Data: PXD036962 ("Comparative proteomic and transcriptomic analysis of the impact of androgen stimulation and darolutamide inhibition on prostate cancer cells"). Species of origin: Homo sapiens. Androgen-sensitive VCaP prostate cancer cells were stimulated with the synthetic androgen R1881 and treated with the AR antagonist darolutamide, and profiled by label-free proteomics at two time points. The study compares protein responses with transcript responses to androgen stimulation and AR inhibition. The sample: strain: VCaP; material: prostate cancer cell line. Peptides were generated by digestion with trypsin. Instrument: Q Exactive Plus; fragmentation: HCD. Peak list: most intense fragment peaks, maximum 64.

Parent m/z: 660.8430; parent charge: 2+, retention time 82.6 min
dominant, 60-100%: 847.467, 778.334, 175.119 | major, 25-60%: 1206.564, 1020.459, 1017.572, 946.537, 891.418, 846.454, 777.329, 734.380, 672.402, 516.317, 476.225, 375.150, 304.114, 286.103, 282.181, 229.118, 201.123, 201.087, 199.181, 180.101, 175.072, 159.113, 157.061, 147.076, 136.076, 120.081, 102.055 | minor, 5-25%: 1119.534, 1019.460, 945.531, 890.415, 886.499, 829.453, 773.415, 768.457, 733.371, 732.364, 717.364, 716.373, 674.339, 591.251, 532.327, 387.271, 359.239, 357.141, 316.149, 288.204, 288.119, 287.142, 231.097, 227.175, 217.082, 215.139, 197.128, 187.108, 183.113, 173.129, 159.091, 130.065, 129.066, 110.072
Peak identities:
y1 +R	175.119
y2 +L	288.204
y3 +V	387.271
y4 +E	516.317
y5 +W[+31.9898]	734.380
y6 +I	847.467
y7 +V	946.537
y8 +A	1017.572
b2 +SS	175.072
b3 +E	304.114
b4 +A	375.150
y5-H2O	716.373
y5-NH3	717.364
y6-H2O	829.453
b2-H2O	157.061
b3-H2O	286.103
b4-H2O	357.141
a2	147.076
internal SEA	288.119
imm(E)	102.055
imm(W)	159.091
Proposed sequence: SSEAVIW[+31.9898]EVLR, probability 0.90
PTMs: dioxidation on W7
Formula: C58H93N15O20
Matched intensity: 42%
Bonds covered: 9 of 10
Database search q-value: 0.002
Protein: Melanoma-associated antigen D2 (MAGED2, Q9UNF1)
Species: Homo sapiens
Observed mass: 1319.671 Da
Order taken from the database: none